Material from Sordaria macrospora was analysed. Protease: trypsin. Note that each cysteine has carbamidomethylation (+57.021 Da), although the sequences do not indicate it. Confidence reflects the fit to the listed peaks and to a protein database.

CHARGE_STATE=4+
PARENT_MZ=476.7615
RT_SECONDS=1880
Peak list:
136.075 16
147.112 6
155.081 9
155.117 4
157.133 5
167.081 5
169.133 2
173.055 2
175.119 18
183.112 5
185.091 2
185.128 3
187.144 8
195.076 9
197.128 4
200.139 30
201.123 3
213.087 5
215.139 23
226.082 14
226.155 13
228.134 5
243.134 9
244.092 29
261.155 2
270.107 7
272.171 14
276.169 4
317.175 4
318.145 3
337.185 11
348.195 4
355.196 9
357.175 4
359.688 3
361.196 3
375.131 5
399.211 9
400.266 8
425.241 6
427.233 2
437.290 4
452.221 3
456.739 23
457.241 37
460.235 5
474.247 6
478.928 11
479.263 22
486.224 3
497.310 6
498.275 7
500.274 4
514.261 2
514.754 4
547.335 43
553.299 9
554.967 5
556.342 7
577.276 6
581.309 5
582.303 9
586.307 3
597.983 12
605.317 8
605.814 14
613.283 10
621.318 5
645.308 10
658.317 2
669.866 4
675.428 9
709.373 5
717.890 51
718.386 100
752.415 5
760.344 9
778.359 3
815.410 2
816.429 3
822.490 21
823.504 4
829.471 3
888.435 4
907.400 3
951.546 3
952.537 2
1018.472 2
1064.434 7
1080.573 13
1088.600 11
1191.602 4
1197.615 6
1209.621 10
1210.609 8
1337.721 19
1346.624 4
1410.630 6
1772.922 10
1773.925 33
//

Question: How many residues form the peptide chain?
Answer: 15 residues long.

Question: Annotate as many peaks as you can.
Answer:
175.12  y1 +R
272.17  y2 +P
400.27  y3 +K
547.34  y4 +F
675.43  y5 +K
822.49  y6 +F
951.55  y7 +E
1080.57  y8 +E
1209.62  y9 +E
605.32  y9(2+)
1337.72  y10 +K
717.89  y11(2+) +P
478.93  y11(3+)
243.13  b2 +LE
357.18  b3 +N
709.37  y11-17(2+)
1772.92  y14-18
1773.93  y14-17
215.14  a2
337.19  internal PKE-18
355.20  internal PKE
613.28  internal PKEEE

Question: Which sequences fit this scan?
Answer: LENIPKEEEFKFKPR (0.99)

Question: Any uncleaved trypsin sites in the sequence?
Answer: The missed-cleavage count is 2, with no cut after K6 and K11.

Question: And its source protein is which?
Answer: PWWP domain-containing protein (SMACR_04341, A0A8S9A1I4), residues 502 to 516.

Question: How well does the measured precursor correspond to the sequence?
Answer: m/z (calc) = 476.7624; error = -1.8 ppm.